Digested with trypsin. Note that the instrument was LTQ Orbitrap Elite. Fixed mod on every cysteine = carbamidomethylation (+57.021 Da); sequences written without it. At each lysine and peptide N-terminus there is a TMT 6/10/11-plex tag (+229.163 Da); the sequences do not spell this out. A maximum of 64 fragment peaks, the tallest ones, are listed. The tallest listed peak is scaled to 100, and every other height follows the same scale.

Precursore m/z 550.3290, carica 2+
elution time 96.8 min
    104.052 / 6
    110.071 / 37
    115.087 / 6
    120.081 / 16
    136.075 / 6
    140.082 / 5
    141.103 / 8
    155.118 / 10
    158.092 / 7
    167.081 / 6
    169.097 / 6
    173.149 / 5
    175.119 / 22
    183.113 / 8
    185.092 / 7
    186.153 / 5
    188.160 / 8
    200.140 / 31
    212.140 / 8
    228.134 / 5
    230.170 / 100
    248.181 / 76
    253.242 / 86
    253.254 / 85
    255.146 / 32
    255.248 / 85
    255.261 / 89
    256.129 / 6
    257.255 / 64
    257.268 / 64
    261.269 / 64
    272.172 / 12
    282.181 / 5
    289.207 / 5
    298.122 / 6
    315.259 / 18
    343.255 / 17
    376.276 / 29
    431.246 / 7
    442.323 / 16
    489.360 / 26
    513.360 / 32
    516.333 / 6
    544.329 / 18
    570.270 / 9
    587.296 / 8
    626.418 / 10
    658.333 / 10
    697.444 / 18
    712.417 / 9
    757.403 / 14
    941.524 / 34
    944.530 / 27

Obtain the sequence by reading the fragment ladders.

Precursor: m/z 550.3290; charge: 2+; neutral mass: 1098.643 Da.

y series read C-terminus first; origin at water plus a proton (19.018):
y1 175.119: +156.101 = R
y2 272.172: +97.053 = P
y? 587.296: +315.124 = a gap that could be E + W
y? 658.333: +71.037 = A
y? 757.403: +99.070 = V
The last y ion falls 342.25 short of MH+, which corresponds to L/I with the terminal +229.16

b series, read from the N-terminus, beginning at a proton (1.007):
b1 343.255: +342.248 = L/I with the terminal +229.16
b2 442.323: +99.068 = V
b3 513.360: +71.037 = A
b5 697.444: +184.084 = a gap that could be P + S
What remains between the final b ion and the whole peptide (MH+, less water)? 384.20 = a gap that this step does not resolve

Given the precursor mass, the b ion at 697.444 and the y ion at 272.172 break bonds that are 131.04 apart: M

Sequence with mass gaps: LVA{184.084}MPR. Leu and Ile weigh the same, so both are written L.

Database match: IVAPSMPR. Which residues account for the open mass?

PS weighs 184.085, for the gap of 184.084.
Peptide mass: 1098.642 Da (calculated).

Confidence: very high
Fragment assignments: M immonium at 104.052 | y1-NH3 at 158.092 | y1 at 175.119 | whole tag at 230.170 | y2-NH3 at 255.146 | y2 at 272.172 | a1 at 315.259 | b1 at 343.255 | b2 at 442.323 | b3 at 513.360 | y5-NH3 at 570.270 | y5 at 587.296 | y6 at 658.333 | b5 at 697.444 | y7 at 757.403